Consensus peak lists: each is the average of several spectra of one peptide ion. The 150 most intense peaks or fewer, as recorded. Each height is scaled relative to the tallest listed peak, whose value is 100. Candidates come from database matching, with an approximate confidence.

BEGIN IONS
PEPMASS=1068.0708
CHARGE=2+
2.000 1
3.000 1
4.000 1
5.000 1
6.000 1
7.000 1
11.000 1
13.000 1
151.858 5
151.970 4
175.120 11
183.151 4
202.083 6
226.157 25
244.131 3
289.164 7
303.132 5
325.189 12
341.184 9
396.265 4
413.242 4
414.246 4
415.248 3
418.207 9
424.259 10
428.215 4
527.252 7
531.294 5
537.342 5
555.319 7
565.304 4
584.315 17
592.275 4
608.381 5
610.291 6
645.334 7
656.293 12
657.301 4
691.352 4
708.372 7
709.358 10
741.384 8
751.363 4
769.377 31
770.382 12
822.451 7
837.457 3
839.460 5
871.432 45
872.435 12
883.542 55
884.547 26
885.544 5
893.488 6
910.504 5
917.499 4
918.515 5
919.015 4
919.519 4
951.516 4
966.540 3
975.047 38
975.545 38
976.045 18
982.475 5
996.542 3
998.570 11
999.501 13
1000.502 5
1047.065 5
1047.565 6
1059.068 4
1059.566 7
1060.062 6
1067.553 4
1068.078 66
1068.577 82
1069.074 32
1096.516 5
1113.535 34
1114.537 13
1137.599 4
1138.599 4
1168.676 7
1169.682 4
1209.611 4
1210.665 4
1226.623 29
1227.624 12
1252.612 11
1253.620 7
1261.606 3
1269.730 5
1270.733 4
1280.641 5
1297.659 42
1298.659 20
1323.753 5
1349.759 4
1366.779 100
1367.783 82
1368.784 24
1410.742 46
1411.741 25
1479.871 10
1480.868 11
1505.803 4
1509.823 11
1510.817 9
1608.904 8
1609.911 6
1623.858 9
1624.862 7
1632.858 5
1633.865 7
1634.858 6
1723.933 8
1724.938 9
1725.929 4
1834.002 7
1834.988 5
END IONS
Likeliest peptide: GEPKDELPTGIDPLTLNAVR [0.99]
Chemical formula: C93H155N25O32
Bond coverage: 10 of 19
Source protein: Transcriptional regulatory protein DpiA (dpiA, P0AEF4)
Residues whose order the peaks leave open: G1-E2, P3-K4, G10-I11, P13-V19
Peak annotations: 175.120 [y(1)] | 226.157 [PK internal] | 244.131 [KD internal] | 341.184 [PKD internal] | 527.252 [b(5)] | 656.293 [b(6)] | 657.301 [b(6) isotope] | 741.384 [a(7)] | 751.363 [b(7)-18] | 769.377 [b(7)] | 770.382 [b(7) isotope] | 883.542 [y(8)] | 884.547 [y(8) isotope] | 885.544 [y(8) 2nd isotope] | 966.540 [y(18)-17(2+)] | 975.047 [y(18)(2+)] | 975.545 [y(18)(2+) isotope] | 976.045 [y(18)(2+) 2nd isotope] | 998.570 [y(9)] | 1059.068 [precursor-18(2+)] | 1059.566 [precursor-17(2+)] | 1060.062 [precursor-17(2+) isotope] | 1068.078 [precursor(2+)] | 1068.577 [precursor(2+) isotope] | 1069.074 [precursor(2+) 2nd isotope] | 1168.676 [y(11)] | 1169.682 [y(11) isotope] | 1252.612 [b(12)] | 1253.620 [b(12) isotope] | 1269.730 [y(12)] | 1270.733 [y(12) isotope] | 1349.759 [y(13)-17] | 1366.779 [y(13)] | 1367.783 [y(13) isotope] | 1368.784 [y(13) 2nd isotope] | 1479.871 [y(14)] | 1480.868 [y(14) isotope] | 1608.904 [y(15)] | 1609.911 [y(15) isotope] | 1723.933 [y(16)] | 1724.938 [y(16) isotope] | 1725.929 [y(16) 2nd isotope]

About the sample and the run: The origin of the sample is Escherichia coli. Acquired with HCD fragmentation.